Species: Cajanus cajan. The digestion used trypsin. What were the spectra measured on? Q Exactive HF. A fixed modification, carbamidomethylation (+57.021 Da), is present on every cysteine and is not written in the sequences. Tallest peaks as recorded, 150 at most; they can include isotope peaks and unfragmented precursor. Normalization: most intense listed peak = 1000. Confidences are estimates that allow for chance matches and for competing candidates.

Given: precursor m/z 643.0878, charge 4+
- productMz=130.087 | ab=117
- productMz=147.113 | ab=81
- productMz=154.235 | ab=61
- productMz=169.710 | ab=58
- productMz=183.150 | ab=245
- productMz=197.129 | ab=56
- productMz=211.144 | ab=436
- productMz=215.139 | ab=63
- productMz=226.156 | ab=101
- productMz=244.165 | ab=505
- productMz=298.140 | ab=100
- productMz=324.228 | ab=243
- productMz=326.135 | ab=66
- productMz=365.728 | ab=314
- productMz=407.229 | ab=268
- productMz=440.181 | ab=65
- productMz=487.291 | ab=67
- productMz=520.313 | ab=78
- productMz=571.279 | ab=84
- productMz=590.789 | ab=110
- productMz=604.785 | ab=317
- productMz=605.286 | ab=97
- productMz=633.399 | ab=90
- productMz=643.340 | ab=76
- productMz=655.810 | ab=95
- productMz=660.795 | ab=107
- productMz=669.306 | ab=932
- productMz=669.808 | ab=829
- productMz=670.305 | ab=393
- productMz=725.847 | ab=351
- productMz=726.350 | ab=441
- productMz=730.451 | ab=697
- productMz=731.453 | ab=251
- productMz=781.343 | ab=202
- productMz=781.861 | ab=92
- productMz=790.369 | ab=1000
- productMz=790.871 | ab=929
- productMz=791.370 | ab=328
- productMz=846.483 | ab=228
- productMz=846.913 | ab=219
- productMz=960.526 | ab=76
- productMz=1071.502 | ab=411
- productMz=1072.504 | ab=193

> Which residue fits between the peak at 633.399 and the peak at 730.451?
The difference is 97.052, which corresponds to proline (P), residue mass 97.053.

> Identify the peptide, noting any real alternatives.
  RPWMVTEGNHEIEIFPIIYPK (0.99)

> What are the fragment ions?
147.113 is y1+, 244.165 is y2+, 407.229 is y3+, 520.313 is y4+, 633.399 is y5+, 730.451 is y6+, 365.728 is y6++, 571.279 is b4+, 1071.502 is b9+, 604.785 is b10++, 669.306 is b11++, 725.847 is b12++, 790.369 is b13++, 846.913 is b14++, 130.087 is y1-NH3+, 226.156 is y2-H2O+, 487.291 is y8-NH3++, 660.795 is b11-NH3++, 781.861 is b13-NH3++, 183.150 is internal PI-CO, 211.144 is internal PI, 324.228 is internal PII, 605.286 is b10++ 13C, 669.808 is b11++ 13C, 670.305 is b11++ 13C2, 726.350 is b12++ 13C, 731.453 is y6+ 13C, 790.871 is b13++ 13C, 791.370 is b13++ 13C2, 1072.504 is b9+ 13C

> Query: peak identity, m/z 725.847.
m/z 725.847: b12++, the first 12 residues (RPWMVTEGNHEI), charge 2+.

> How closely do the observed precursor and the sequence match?
The theoretical m/z is 643.0873, which gives an error of +0.9 ppm.

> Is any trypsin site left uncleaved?
Zero.

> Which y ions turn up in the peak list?
y1, y2, y3, y4, y5 and y6.